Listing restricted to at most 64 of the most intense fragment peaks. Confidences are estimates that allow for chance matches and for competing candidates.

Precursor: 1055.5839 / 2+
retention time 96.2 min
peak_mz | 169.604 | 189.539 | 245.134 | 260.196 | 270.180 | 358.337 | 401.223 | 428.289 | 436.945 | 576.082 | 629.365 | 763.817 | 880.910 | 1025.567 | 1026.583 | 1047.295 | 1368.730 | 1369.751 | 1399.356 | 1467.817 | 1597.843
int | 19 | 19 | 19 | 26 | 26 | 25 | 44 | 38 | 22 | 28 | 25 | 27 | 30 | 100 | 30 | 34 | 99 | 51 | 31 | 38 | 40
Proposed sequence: IGVMIEVGASKPEAVSNPALK, probability 90%
Chemical formula: C93H160N24O29S; Calculated monoisotopic mass: 2109.1504 Da; Precursor error: +1.4 ppm; Explained intensity: 54%; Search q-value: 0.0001; Taxon: Bdellovibrio bacteriovorus; Neutral mass: 2109.153 Da; Order not fixed by the main ion series: I1-V3, I5-E6, G8-K11, P12-V15, S16-N17, P18-A19, L20-K21
Interpreted peaks: MI internal at 245.134, y2 at 260.196, b3 at 270.180, b4 at 401.223, y4 at 428.289, y6 at 629.365, y10 at 1025.567, y14 at 1368.730, y15 at 1467.817

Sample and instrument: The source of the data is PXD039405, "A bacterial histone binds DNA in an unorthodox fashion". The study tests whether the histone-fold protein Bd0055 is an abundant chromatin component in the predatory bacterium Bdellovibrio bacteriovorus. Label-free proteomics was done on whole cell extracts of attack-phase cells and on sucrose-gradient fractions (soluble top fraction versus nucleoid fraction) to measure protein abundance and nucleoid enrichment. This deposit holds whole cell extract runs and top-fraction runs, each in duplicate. The sample: organism: Bdellovibrio bacteriovorus; material: cells; extract: whole cell extract; method: Q Exactive, HCD, 120 min gradient. Digested with trypsin. The data were collected using HCD fragmentation.